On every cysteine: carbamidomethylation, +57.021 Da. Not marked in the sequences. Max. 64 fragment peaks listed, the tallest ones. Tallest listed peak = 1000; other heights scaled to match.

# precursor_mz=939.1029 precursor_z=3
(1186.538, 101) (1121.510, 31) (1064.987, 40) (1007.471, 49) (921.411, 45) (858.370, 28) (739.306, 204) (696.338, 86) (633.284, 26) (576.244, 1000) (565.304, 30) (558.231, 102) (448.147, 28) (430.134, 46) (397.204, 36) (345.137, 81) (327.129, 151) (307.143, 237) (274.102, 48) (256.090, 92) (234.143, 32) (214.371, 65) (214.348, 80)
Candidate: DASAVGWDHQEKLEQHESQKDYSK [high]
Chemical formula: C120H179N35O44
Monoisotopic mass: 2814.2845 Da
Explained intensity: 25%
Backbone bonds with an ion: 8 of 23
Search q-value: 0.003
From protein: SH3 domain-containing protein (DPMN_053026, A0A9D4CMY5)
Precursor neutral mass: 2814.287 Da
Residues the ladder does not order: D1-S3, G6-W7, H9-Q15, H16-D21, S23-K24
Assignments:
234.143,y2
256.090,b3-18
274.102,b3
327.129,b4-18
345.137,b4
397.204,y3
1007.471,y16^2+
1064.987,y17^2+
1121.510,y9
1186.538,y19^2+

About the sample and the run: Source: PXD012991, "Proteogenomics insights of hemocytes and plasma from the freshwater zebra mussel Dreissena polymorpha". The biological material was derived from Dreissena polymorpha. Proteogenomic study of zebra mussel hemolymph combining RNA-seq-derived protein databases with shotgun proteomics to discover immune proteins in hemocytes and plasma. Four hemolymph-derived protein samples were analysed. Cleavage enzyme: trypsin. Note that the instrument was Q Exactive.